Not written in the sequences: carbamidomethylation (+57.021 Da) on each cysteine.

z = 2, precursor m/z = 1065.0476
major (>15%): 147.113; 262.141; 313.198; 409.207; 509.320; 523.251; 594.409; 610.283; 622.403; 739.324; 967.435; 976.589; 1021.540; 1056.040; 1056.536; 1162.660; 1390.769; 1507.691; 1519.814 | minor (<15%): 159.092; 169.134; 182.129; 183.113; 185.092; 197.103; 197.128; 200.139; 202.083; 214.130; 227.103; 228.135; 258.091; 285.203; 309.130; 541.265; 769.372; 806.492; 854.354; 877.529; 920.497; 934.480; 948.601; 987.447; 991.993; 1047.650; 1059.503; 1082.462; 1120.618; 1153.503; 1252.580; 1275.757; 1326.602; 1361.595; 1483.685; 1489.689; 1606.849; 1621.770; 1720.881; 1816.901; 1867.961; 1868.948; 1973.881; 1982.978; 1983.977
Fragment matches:
147.113 → y1 +K
262.141 → y2 +D
409.207 → y3 +F
523.251 → y4 +N
610.283 → y5 +S
739.324 → y6 +E
854.354 → y7 +D
967.435 → y8 +L
1082.462 → y9 +D
1153.503 → y10 +A
1252.580 → y11 +V
1507.691 → y14 +PSA
1816.901 → y17 +PVI
214.130 → b2 +GR
313.198 → b3 +V
509.320 → b5 +PV
622.403 → b6 +I
806.492 → b8 +PS
877.529 → b9 +A
976.589 → b10 +V
1162.660 → b12 +AD
1275.757 → b13 +L
1390.769 → b14 +D
1519.814 → b15 +E
1606.849 → b16 +S
1720.881 → b17 +N
1867.961 → b18 +F
934.480 → b18²⁺
1982.978 → b19 +D
991.993 → b19²⁺
1489.689 → y14-H2O
197.103 → b2-NH3
285.203 → a3
594.409 → a6
948.601 → a10
1056.040 → prec-H2O²⁺
1056.536 → prec-NH3²⁺
169.134 → int(VP-CO)
185.092 → int(PS)
197.128 → int(VP)
202.083 → int(SN)
541.265 → int(PSAVAD)
1983.977 → b19+i
Sequences that fit:
  GRVPVIPSAVADLDESNFDK (99%)
Formula: C93H149N25O32 | Calculated monoisotopic mass: 2128.0800 Da | Mass error: +0.3 ppm | Bonds covered: 16 of 19 | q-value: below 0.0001 | Species: Nematostella vectensis | Residues the ladder does not order: G1-R2, P4-V5, P7-S8

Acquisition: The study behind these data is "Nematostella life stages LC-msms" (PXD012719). Material from Nematostella vectensis was analysed. Proteins were proteolysed with trypsin. Instrument: Q Exactive (fragmentation by HCD).